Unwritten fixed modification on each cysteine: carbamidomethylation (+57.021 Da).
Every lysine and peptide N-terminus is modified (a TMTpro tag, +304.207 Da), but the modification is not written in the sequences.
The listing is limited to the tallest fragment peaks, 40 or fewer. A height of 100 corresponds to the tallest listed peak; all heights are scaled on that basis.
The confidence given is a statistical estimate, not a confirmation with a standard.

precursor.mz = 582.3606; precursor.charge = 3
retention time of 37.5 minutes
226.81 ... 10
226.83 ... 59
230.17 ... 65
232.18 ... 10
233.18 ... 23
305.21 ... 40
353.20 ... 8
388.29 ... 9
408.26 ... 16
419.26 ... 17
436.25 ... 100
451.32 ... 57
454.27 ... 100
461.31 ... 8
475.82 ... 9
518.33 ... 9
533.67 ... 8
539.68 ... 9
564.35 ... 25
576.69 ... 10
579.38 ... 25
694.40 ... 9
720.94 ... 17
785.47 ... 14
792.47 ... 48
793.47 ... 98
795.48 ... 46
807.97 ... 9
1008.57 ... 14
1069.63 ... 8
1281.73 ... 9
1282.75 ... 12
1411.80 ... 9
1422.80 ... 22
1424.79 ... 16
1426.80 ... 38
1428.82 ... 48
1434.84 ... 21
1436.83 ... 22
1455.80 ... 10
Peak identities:
- 579.38: y2
- 694.40: y3
- 419.26: b1
- 518.33: b2
- 475.82: b3^2
- 576.69: prec-NH3^3
- 305.21: whole tag
Candidate sequences:
#1 NVKTDKQ (confidence 90%)
Modifications: only the fixed ones
Formula: C58[13C]21H136N14[15N]6O22
Mass error: -3.7 ppm
Share of listed intensity explained: 11%
Bond coverage: 5 of 6
Observed mass: 1744.060 Da

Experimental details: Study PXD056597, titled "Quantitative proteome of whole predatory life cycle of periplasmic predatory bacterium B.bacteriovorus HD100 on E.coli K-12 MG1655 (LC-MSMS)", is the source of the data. The sample material stems from Bdellovibrio bacteriovorus HD100. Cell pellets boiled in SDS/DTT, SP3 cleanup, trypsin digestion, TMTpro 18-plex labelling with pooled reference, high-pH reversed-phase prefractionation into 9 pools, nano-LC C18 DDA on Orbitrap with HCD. Recorded for this sample: strain: HD100 and K-12 MG1655; material: cell pellet; genotype: wild type; medium: Ca/HEPES buffer. Proteins were cut into peptides with trypsin. The mass spectrometer used for acquisition was Orbitrap Fusion Lumos.